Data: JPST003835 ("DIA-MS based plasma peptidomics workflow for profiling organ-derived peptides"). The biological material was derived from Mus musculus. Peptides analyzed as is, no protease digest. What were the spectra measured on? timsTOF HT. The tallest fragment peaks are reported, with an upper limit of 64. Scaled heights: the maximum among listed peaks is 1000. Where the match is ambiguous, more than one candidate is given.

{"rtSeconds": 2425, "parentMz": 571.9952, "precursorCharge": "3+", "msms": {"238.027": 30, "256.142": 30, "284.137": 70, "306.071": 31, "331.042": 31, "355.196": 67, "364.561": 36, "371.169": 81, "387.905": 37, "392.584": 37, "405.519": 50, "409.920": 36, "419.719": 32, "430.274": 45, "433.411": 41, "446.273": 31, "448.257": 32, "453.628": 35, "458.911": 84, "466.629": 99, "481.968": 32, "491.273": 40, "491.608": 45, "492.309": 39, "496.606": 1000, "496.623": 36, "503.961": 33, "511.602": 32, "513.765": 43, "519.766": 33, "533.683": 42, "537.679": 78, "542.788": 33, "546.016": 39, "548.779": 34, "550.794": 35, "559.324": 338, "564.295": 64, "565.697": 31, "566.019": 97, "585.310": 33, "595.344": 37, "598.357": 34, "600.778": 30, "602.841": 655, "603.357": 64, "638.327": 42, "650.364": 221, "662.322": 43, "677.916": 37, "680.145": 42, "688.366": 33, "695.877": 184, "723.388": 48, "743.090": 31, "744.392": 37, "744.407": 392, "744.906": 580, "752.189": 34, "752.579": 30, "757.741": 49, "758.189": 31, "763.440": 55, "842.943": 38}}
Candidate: LLPWSPEKINTRFL
Est. probability: 0.99
Elemental formula: C82H128N20O20
Matched intensity: 60%
Cleavages seen: 7 of 13
From protein: Inactive pancreatic lipase-related protein 1 (Pnliprp1, Q5BKQ4)
Observed mass: 1712.964 Da
Ion assignments:
| m/z | ion |
|---|---|
| 496.61 | y(12)^3 |
| 602.84 | y(10)^2 |
| 744.91 | y(12)^2 13C |
| 744.41 | y(12)^2 |
| 559.32 | y(9)^2 |
| 650.36 | y(5) |
| 695.88 | y(11)^2 |
| 355.20 | int(PEK) |
| 763.44 | y(6) |
| 446.27 | y(7)^2 |